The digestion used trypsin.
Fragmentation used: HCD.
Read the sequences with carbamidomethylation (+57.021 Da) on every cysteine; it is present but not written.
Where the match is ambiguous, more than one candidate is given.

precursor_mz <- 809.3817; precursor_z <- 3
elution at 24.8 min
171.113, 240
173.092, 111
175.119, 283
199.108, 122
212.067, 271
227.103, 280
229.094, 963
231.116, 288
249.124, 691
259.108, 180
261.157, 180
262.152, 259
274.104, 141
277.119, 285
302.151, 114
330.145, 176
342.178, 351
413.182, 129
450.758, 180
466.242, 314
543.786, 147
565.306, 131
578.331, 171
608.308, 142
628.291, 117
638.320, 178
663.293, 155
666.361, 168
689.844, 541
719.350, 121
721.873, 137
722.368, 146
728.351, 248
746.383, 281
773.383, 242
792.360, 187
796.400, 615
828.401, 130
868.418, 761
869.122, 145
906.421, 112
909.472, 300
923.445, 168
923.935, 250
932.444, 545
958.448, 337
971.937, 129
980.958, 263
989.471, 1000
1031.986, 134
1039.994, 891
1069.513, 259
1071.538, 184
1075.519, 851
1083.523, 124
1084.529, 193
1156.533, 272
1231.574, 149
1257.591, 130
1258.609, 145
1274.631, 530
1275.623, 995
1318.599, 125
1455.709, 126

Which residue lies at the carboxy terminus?
It is arginine (R).

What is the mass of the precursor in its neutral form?
2425.123 Da = 3 × (m/z − 1.00728).

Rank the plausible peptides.
EFATNQDELYEADRQEALQR
Confidence: 0.99
Alternative assignments: none

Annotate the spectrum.
int AT at 173.092; y1 at 175.119; a2 at 249.124; b2-H2O at 259.108; b2 at 277.119; b3-H2O at 330.145; y7²⁺ at 450.758; y9²⁺ at 543.786; y10²⁺ at 608.308; y11²⁺ at 689.844; y12²⁺ at 746.383; y14²⁺ at 868.418; y15-H2O²⁺ at 923.445; y15-NH3²⁺ at 923.935; y15²⁺ at 932.444; y16-NH3²⁺ at 980.958; y16²⁺ at 989.471; y17²⁺ at 1039.994; y18²⁺ at 1075.519

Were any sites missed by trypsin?
1, on the C-terminal side of R14.